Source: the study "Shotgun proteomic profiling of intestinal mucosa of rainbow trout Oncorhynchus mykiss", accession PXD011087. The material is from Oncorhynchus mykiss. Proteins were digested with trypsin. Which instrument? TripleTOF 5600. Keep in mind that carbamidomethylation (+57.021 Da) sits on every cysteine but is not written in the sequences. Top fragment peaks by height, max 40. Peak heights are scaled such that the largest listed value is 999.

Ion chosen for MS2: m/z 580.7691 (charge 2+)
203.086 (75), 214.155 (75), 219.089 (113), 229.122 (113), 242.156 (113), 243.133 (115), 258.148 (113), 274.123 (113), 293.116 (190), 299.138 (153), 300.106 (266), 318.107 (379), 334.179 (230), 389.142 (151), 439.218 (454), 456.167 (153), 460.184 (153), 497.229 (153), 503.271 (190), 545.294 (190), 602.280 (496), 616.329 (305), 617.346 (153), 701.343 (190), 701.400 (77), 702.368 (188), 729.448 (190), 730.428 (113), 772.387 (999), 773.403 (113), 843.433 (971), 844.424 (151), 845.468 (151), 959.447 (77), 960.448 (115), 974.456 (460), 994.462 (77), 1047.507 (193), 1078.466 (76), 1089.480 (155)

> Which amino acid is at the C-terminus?
Lysine, K.

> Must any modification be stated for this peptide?
Modifications to report: none.

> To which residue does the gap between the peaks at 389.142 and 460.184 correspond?
Gap: 71.042 | Match: alanine (A) | Residue mass: 71.037

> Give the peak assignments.
y3 +YEK: 439.22
y4 +Y: 602.28
y5 +V: 701.34
y6 +A: 772.39
y7 +A: 843.43
y8 +M: 974.46
y9 +D: 1089.48
b3 +ADM: 318.11
b4 +A: 389.14
b5 +A: 460.18
y2-H2O: 258.15
b3-H2O: 300.11

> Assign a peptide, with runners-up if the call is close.
ADMAAVYYEK (secure, 99%)

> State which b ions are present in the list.
b3, b4 and b5.

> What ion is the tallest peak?
m/z: 772.387 | Ion: y6 | Description: the last 6 residues (AVYYEK), charge 1+

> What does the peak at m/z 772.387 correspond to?
The peak at m/z 772.387 is the ion y6, which here means the last 6 residues (AVYYEK), charge 1+.